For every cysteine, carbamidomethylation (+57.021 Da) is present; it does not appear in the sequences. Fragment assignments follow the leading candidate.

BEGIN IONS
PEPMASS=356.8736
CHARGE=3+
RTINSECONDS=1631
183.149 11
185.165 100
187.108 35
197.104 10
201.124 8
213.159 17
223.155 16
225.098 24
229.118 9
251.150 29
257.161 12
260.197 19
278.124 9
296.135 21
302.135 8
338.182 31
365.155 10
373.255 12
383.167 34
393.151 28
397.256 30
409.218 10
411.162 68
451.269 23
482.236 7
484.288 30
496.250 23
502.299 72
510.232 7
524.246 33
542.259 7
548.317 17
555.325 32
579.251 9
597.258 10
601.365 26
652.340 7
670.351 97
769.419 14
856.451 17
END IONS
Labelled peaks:
185.17 a2
213.16 b2
260.20 y2
278.12 int. ASH-H2O
296.14 int. ASH
302.14 int. SVD
338.18 int. SHL
397.26 y3
409.22 int. ASHL
411.16 int. DASH
484.29 y4
555.33 y5
652.34 y6-H2O
670.35 y6
769.42 y7
856.45 y8
Sequence: IVSVDASHLK [confident]
Calculated mass: 1067.5975 Da
Explained intensity: 52%
Backbone bonds with an ion: 7 of 9
Source protein: Calcium-binding protein (LMXM_29_1240, E9B0Q3)
Species: Leishmania mexicana
Residues whose order the peaks leave open: I1-V2, L9-K10

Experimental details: Sample species: Leishmania mexicana MHOM/GT/2001/U1103. Sample conditions: strain: MHOM/GT/2001/U1103 Cas9 T7; material: flagellar skeletons (axonemes) of promastigotes; genotype: parental (Cas9 T7); extract: detergent- and salt-insoluble flagellar skeleton fraction. Peptides were produced with trypsin as the protease. MS/MS on Q Exactive, fragmentation by HCD.